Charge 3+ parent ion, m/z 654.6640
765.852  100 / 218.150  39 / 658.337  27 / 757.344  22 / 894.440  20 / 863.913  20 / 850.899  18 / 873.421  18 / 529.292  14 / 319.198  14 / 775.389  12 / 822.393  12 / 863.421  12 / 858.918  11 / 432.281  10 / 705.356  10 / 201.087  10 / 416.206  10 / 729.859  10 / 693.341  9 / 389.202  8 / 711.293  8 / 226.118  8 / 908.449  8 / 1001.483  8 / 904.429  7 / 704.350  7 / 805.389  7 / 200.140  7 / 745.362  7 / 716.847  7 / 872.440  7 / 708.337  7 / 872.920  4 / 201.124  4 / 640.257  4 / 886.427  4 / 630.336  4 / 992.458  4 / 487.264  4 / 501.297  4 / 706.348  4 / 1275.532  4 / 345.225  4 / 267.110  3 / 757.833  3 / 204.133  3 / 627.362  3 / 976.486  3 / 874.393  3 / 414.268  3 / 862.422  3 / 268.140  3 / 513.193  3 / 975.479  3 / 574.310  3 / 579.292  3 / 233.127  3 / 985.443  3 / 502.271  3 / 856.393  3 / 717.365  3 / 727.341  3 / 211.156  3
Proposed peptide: RVC(cam)IESQQREEDLTAK
Posterior probability: 99%
Not ruled out: n/a
Modified residues: carbamidomethylation on C3; Molecular formula: C79H136N26O30S; Explained intensity: 63%; Backbone bonds with an ion: 12 of 15; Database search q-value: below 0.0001
Peak annotations: 200.140 [y2-H2O] | 201.124 [y2-NH3] | 218.150 [y2] | 319.198 [y3] | 414.268 [y4-H2O] | 416.206 [b3] | 432.281 [y4] | 501.297 [a4] | 529.292 [b4] | 579.292 [b9²⁺] | 630.336 [a5] | 658.337 [b5] | 708.337 [b11²⁺] | 745.362 [b6] | 757.344 [b12-NH3²⁺] | 765.852 [b12²⁺] | 805.389 [y7] | 822.393 [b13²⁺] | 856.393 [b7-NH3] | 863.913 [b14-H2O²⁺] | 872.920 [b14²⁺] | 873.421 [b7] | 894.440 [y15-H2O²⁺] | 908.449 [b15²⁺] | 1001.483 [b8]

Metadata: The sample originates from Leishmania mexicana MHOM/GT/2001/U1103. Experimental condition: strain: MHOM/GT/2001/U1103 Cas9 T7; material: flagellar skeletons (axonemes) of promastigotes; genotype: parental (Cas9 T7); extract: detergent- and salt-insoluble flagellar skeleton fraction. The enzyme used for digestion was trypsin. Run on Q Exactive, fragmented with HCD.